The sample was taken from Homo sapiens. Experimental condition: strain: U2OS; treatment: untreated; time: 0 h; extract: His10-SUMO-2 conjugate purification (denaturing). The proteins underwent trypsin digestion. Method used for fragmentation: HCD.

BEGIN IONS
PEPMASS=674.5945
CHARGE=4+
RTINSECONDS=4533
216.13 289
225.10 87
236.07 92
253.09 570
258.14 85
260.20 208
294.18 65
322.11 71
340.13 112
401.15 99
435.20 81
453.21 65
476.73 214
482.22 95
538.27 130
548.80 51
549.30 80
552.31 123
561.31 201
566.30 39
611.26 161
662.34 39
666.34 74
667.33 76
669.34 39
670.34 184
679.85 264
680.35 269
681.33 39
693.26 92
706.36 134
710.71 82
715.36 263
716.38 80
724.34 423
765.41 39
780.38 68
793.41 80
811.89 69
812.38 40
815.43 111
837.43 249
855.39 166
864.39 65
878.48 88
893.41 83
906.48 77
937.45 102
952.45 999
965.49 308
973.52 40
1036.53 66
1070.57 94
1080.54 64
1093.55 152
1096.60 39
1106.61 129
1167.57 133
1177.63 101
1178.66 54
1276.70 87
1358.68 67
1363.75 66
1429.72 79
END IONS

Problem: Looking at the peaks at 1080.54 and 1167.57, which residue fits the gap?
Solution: It works out to 87.03, which fits serine (S) (residue mass 87.03).

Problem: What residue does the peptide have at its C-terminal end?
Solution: Lysine (K)

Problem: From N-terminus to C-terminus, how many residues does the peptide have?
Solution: The peptide is 24 residues long.

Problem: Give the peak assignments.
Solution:
260.20,y2+
552.31,y4+
667.33,y5+
855.39,y7+
952.45,y8+
476.73,y8++
1080.54,y9+
1167.57,y10+
669.34,y12++
253.09,b2+
340.13,b3+
453.21,b4+
566.30,b5+
878.48,b8+
1096.60,b10+
548.80,b10++
1358.68,b12+
679.85,b12++
1429.72,b13+
715.36,b13++
322.11,b3-H2O+
435.20,b4-H2O+
706.36,b13-H2O++
225.10,a2+
670.34,precursor-NH3++++
216.13,internal-SK
258.14,internal-AVS
401.15,internal-PGMD
693.26,internal-PGMDYE
680.35,b12++ isotope

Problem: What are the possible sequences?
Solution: DHSLLGRVFAFDAVSKPGMDYELK
Match probability: 99%

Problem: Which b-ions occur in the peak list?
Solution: b2, b3, b4, b5, b8, b10, b12 and b13.

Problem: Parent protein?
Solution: Probable E3 ubiquitin-protein ligase IRF2BPL (IRF2BPL, Q9H1B7), residues 395 to 418.

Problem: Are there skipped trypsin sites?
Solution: Yes; the enzyme missed 1, after R7.